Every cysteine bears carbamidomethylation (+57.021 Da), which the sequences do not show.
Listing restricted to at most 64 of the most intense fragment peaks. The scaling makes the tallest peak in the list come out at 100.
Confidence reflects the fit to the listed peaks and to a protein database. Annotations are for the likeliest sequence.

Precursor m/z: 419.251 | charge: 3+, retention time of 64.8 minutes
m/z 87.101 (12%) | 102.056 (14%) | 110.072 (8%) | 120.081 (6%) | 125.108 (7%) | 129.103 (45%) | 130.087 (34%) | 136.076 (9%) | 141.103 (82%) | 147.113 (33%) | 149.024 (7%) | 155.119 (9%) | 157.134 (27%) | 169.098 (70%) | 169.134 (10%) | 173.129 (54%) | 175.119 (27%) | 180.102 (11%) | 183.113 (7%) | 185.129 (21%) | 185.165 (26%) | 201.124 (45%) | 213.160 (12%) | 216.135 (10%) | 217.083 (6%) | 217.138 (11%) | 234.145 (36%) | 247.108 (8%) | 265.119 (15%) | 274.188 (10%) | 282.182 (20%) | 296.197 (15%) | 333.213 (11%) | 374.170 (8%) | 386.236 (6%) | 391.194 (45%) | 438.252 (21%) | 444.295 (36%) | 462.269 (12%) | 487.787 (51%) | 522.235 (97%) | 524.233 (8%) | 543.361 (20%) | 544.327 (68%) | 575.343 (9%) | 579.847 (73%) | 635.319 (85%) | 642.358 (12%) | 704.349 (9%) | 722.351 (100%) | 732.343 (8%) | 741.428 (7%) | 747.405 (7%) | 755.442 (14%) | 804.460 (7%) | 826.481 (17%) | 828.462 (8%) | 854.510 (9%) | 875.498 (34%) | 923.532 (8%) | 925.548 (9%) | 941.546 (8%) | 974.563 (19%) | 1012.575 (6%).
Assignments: y1 +K = 147.113 | y2 +S = 234.145 | y3 +V = 333.213 | y7 = 804.460 | y8 +A = 875.498 | y8 2+ = 438.252 | y9 +V = 974.563 | y9 2+ = 487.787 | y10 2+ +L = 544.327 | y11 2+ +A = 579.847 | b2 +PA = 169.098 | b3 +L = 282.182 | b9 = 923.532 | b9 2+ = 462.269 | y1-H2O = 129.103 | y1-NH3 = 130.087 | y2-H2O = 216.135 | a2 = 141.103 | imm. E = 102.056
Possible identities: {"PALVASRVEVSK": "99%"}
Mods: none | Elemental formula: C55H98N16O17 | Monoisotopic mass: 1254.7296 Da | Intensity explained: 42% | Source protein: Carbamoyl-phosphate synthase [ammonia], mitochondrial (Cps1, Q8C196) | Location: 413-424 | Species: Mus musculus | Neutral mass: 1254.731 Da | Order not shown by the fragments: S6-E9

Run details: The sample was sourced from Mus musculus. Recorded for this sample: material: primary hepatocytes; genotype: liver-specific Cluh knockout. Digestion was done with trypsin. Instrument: Q Exactive; fragmentation: HCD.